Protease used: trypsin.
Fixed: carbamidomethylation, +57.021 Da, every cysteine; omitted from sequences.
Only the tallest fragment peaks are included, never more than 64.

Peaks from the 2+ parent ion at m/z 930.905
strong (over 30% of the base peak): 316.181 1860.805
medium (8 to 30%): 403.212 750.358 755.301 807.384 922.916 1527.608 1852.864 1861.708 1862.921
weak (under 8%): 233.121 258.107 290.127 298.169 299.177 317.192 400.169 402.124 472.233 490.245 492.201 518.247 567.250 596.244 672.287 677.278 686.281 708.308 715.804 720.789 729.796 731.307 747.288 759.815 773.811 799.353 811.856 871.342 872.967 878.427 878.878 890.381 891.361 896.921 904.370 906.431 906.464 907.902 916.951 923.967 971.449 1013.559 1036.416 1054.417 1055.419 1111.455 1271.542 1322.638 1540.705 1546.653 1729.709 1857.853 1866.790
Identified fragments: 316.181 = y3 | 403.212 = y4 | 490.245 = y5 | 750.358 = y7 | 807.384 = y8 | 891.361 = b8 | 1054.417 = b9 | 1111.455 = b10 | 686.281 = b12++ | 729.796 = b13++ | 1729.709 = b16 | 298.169 = y3-H2O | 472.233 = y5-H2O | 878.878 = y16-NH3++ | 1036.416 = b9-H2O | 596.244 = b11-NH3++ | 677.278 = b12-H2O++ | 720.789 = b13-H2O++ | 1527.608 = b14-H2O | 1055.419 = b9 iso1
First choice: SGCVRDDTYGPYSSPSL, 0.90
Modified residues: only the fixed ones
Calculated mass: 1859.7996 Da
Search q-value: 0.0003
Protein match: Scavenger receptor cysteine-rich domain-containing protein DMBT1 (DMBT1, Q9UGM3)
Protein's organism: Homo sapiens
Precursor neutral mass: 1859.795 Da
Residues the ladder does not order: S1-T8, P11-Y12, P15-S16